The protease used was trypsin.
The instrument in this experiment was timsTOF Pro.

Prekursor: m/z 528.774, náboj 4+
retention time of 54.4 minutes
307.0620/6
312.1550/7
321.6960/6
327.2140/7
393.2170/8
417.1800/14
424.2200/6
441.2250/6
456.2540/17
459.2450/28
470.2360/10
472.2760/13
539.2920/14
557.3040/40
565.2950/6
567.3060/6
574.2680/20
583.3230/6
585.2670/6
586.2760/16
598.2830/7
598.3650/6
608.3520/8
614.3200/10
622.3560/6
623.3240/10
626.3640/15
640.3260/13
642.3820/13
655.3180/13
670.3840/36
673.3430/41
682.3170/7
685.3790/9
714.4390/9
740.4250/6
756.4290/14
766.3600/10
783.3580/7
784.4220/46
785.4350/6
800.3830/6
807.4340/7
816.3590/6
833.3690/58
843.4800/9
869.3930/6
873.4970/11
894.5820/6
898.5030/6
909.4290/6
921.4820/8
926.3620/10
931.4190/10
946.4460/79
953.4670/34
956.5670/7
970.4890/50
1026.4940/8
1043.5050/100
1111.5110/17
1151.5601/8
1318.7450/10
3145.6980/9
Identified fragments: y3 (459.2450) | y4 (574.2680) | y5 (673.3430) | y6 (833.3690) | y7 (946.4460) | y8 (1043.5050) | b3 (327.2140) | b4 (456.2540) | b5 (557.3040) | b6 (670.3840) | b7 (784.4220) | b9 (970.4890) | y5-H2O (655.3180) | y8-NH3 (1026.4940) | b5-H2O (539.2920) | b9-NH3 (953.4670) | a7 (756.4290) | int. DVP (312.1550) | int. PLC(cam)VD (585.2670)
Best match: AVRETLNADVPLC(cam)VDHFR 99%
Calculated mass: 2111.0582 Da | Backbone bonds with an ion: 12 of 17 | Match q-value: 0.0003 | Precursor neutral mass: 2111.067 Da | Stretches of unproven order: A1-R3, A8-D9, H16-R18